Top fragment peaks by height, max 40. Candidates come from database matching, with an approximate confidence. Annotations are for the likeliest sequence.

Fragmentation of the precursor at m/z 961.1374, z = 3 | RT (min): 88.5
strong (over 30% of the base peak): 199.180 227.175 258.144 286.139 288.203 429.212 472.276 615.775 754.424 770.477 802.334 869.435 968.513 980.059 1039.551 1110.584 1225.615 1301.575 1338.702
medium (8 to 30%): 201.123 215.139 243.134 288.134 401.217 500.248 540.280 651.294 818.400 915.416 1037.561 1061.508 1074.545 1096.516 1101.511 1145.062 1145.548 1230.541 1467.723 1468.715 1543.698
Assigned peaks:
- 215.139: int TI
- 243.134: int LE
- 286.139: int AVD
- 288.134: a3
- 288.203: y2
- 401.217: a4
- 429.212: b4
- 500.248: b5
- 540.280: y4
- 615.775: b11++
- 651.294: b12++
- 754.424: y6
- 869.435: y7
- 915.416: b9
- 968.513: y8
- 1039.551: y9
- 1101.511: b10
- 1110.584: y10
- 1225.615: y11
- 1230.541: b11
- 1301.575: b12
- 1338.702: y12
- 1467.723: y13
- 1468.715: y13 iso1
- 1543.698: b14
What it could be:
  [Gln->pyro-Glu]-QFGLAGKDDWEALEIDAAVDTIHDLR [99%]
Modifications: cyclisation to pyroglutamate on the N-terminus
Monoisotopic mass: 2880.3930 Da
Measured neutral mass: 2880.390 Da

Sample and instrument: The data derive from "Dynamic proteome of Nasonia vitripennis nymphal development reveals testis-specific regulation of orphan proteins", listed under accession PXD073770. organism=Nasonia vitripennis. Digestion protease: trypsin. MS/MS acquired on Q Exactive HF.